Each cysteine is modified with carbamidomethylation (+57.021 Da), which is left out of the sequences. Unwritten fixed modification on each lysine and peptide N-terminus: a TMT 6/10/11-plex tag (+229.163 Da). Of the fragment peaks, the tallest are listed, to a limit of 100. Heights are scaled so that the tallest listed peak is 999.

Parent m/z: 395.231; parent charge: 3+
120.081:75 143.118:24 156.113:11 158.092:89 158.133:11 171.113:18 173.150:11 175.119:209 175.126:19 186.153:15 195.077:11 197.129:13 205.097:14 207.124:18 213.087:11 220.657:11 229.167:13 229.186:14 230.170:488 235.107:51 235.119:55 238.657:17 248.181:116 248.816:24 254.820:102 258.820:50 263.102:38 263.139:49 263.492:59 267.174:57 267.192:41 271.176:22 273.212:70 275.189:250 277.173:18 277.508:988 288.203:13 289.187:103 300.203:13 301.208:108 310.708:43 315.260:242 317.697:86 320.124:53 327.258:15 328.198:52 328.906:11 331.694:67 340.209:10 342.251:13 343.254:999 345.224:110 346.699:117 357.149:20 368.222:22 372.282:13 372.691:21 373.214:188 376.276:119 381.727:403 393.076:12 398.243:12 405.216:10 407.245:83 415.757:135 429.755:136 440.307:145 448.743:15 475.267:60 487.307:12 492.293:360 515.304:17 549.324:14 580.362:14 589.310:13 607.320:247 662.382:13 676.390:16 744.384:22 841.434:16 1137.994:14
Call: IPHDFGLR
Confidence in the match: 0.99
Modifications: only the fixed ones | Monoisotopic mass: 1182.6712 Da | Bond coverage: 7 of 7 | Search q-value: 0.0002 | Protein match: Poly [ADP-ribose] polymerase 2 (PARP2, Q9UGN5) | Taxon: Homo sapiens | Precursor neutral mass: 1182.671 Da
Fragment matches: 120.08 -> imm(F) | 143.12 -> int. GL-CO | 158.09 -> y1-NH3+ | 171.11 -> int. GL | 175.12 -> y1+ | 205.10 -> int. FG | 207.12 -> int. PH-CO | 230.17 -> cleaved tag | 235.11 -> int. DF-CO | 235.12 -> int. PH | 263.10 -> int. DF | 271.18 -> y2-NH3+ | 288.20 -> y2+ | 289.19 -> b3++ | 315.26 -> a1+ | 320.12 -> int. DFG | 328.20 -> y3-NH3+ | 343.25 -> b1+ | 345.22 -> y3+ | 346.70 -> b4++ | 372.69 -> y6++ | 440.31 -> b2+ | 448.74 -> b6++ | 475.27 -> y4-NH3+ | 492.29 -> y4+ | 589.31 -> y5-H2O+ | 607.32 -> y5+ | 744.38 -> y6+ | 841.43 -> y7+

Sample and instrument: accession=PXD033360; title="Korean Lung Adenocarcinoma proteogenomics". Sample from Homo sapiens. Recorded for this sample: material: lung tissue; clinical group: never-smoker lung adenocarcinoma without EGFR or ALK alteration; extract: tryptic peptides, high-pH reversed-phase fraction, global proteome; fraction: 10. Protein cleavage by trypsin. Measured on Q Exactive (HCD).